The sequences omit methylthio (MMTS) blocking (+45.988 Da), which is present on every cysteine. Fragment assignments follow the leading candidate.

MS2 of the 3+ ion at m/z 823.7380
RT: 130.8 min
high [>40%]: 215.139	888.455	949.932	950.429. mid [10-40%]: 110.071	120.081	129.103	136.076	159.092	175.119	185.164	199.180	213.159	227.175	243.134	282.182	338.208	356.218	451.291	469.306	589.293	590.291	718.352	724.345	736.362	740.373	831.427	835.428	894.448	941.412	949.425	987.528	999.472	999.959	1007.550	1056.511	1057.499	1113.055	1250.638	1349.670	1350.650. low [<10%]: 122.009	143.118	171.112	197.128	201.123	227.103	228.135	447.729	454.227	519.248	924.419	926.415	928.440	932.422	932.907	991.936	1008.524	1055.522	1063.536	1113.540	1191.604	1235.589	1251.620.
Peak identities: 175.119 = y1 +R; 519.248 = y4 +NTE; 590.291 = y5 +A; 718.352 = y6 +Q; 831.427 = y7 +I; 888.455 = y8 +G; 987.528 = y9 +V; 1235.589 = y11 +CV; 227.175 = b2 +LL; 199.180 = a2; 120.081 = imm. F
Sequence: LLGDASVSFTENCVVGIQANTER
Chance of being right: 0.90
Alternative assignments: none
Modifications: only the fixed ones; Monoisotopic mass: 2468.1676 Da; Precursor error: +10.0 ppm; Matched intensity: 23%; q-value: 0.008; Measured neutral mass: 2468.192 Da; Order not fixed by the main ion series: G3-N12, C13-V14, N20-E22

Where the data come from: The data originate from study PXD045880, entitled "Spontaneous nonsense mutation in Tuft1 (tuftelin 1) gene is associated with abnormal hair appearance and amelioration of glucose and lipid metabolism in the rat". The sample was prepared from Rattus norvegicus. The sample: strain: BXH6 recombinant inbred; material: liver; genotype: wild type. The protease used was trypsin. The measurements used Orbitrap Exploris 480 as the mass spectrometer and HCD for fragmentation.